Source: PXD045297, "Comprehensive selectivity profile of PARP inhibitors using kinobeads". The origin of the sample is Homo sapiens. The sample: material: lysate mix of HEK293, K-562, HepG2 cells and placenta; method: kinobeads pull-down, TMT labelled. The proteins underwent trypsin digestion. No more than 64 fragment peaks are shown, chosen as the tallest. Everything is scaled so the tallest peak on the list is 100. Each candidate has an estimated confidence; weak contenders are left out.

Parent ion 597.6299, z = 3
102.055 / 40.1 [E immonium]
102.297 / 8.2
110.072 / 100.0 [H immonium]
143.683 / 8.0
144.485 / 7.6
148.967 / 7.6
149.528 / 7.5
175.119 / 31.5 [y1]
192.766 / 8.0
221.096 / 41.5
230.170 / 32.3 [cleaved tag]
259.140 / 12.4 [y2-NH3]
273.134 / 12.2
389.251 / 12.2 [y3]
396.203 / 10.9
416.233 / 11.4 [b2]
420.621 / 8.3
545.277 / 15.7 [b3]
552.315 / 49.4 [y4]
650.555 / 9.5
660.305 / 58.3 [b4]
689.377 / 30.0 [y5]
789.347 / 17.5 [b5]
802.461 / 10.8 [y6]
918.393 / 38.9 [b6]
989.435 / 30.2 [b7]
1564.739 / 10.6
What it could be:
1. [+229.1629]-GEEDEEALHYLTR	0.99
Error: -0.4 ppm
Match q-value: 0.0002
Source protein: Protein SET (SET, Q01105)
Residues: 110-122
Observed mass: 1789.868 Da
Termini: one end was not made by the enzyme
Order not fixed by the main ion series: G1-E2, L11-T12